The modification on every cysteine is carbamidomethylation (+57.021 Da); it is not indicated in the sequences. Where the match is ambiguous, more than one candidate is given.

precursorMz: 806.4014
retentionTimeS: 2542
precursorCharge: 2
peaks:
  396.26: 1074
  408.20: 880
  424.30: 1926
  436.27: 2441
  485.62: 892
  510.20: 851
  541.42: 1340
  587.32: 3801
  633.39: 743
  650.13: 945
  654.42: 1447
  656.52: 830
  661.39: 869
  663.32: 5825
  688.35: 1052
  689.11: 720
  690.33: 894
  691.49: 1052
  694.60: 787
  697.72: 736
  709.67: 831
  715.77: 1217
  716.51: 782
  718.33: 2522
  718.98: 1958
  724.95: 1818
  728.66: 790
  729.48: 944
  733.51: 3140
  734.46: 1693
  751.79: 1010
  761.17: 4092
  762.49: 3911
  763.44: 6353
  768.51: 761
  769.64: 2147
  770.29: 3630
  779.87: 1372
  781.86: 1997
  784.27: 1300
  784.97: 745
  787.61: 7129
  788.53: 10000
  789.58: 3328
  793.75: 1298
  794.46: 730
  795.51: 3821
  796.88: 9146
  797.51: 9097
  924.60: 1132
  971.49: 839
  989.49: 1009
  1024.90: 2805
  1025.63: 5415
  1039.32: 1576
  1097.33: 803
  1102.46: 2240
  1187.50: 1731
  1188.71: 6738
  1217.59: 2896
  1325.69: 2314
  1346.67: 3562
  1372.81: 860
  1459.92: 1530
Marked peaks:
797.51  parent-H2O++
1188.71  y10+
663.32  y11++
1025.63  y9+
795.51  y7+
587.32  b5+
1346.67  b12+
1217.59  b11+
1325.69  y11+
1102.46  b10+
424.30  b4+
924.60  y8+
396.26  a4+
688.35  b6+
989.49  b9+
510.20  y4+
971.49  b9-H2O+
694.60  y6+
Candidate: SAQHYTETALDEIK(+6) (firm)
Monoisotopic mass: 1610.7883 Da | Source protein: SRSF protein kinase 2 (Srpk2, O54781) | Residues: 112-125 | Taxon: Mus musculus | Measured neutral mass: 1610.788 Da

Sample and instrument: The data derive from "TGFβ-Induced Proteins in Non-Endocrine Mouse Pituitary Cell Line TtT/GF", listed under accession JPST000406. Species: Mus musculus. Experimental condition: strain: TtT/GF; material: cultured cells; silac mix: vehicle (light) and SB431542 TGFβ receptor I inhibitor (heavy); fraction: fraction 5. Digestion protease: trypsin. The peptides were measured on LTQ Orbitrap. Fragment masses are of low resolution, good to about 0.5 m/z.